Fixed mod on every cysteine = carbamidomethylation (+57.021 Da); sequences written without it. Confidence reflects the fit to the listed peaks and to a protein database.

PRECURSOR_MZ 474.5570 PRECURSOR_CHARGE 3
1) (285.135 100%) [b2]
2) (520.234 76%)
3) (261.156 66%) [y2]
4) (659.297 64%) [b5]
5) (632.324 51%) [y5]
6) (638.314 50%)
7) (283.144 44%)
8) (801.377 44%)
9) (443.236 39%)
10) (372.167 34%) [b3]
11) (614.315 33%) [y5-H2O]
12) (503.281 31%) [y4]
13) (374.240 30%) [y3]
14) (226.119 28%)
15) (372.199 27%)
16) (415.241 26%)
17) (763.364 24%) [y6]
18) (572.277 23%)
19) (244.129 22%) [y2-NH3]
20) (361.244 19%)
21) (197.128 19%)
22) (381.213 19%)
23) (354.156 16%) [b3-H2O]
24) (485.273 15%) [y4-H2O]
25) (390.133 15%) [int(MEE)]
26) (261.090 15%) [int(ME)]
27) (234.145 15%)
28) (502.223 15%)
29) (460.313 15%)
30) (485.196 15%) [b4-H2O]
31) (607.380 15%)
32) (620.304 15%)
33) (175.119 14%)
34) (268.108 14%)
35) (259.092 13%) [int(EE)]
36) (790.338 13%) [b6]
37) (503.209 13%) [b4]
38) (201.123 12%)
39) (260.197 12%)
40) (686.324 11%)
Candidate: FHSMK(+27.99)MEEINK
Probability correct: 90%
Modifications: formylation on K5; Matched intensity: 51%; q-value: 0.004; Organism: Homo sapiens; Precursor neutral mass: 1420.649 Da

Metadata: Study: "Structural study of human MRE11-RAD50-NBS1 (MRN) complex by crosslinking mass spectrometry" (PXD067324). Organism: Homo sapiens. Crosslinking mass spectrometry of purified recombinant human MRE11-RAD50-NBS1 (MRN) complex bound to DNA in the presence of ATM, to support cryo-EM structural models of DNA end sensing. One crosslinked gel sample was injected twice with two stepped collision energy settings. Recorded for this sample: material: purified recombinant MRN complex with ATM and DNA; strain: Expi293F (expression host); treatment: BS3 crosslinking with 80 bp dsDNA, ATP and ATM; extract: in-gel trypsin digest. The digesting enzyme was trypsin. Measured on Orbitrap Exploris 480. The peak lists were processed by MaxQuant, which moves fragments of known charge to their 1+ m/z.